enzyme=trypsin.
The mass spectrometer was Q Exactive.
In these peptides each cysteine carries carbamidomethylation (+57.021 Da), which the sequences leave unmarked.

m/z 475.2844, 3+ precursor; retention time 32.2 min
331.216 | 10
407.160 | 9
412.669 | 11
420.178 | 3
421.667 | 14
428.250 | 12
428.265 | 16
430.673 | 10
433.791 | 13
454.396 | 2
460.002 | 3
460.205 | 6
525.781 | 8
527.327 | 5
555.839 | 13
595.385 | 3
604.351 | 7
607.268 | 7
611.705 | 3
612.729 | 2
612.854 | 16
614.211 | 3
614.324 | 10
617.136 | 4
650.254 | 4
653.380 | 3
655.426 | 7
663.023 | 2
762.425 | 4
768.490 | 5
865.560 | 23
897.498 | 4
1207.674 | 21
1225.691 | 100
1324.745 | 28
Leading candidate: VVNTGSPIKVPVGR selected as M+1 - moderate or VVN[Deamidated]TGSPIKVPVGR - very weak
Taxon: Chlamydomonas reinhardtii
Precursor neutral mass: 1422.831 Da (M+1 peak)
Explained peaks, assuming the first: 428.265 [y4]; 527.327 [y5]; 555.839 [y11++]; 604.351 [y12-NH3++]; 612.854 [y12++]; 653.380 [y13-H2O++]; 655.426 [y6]; 865.560 [y8]; 1207.674 [y12-NH3]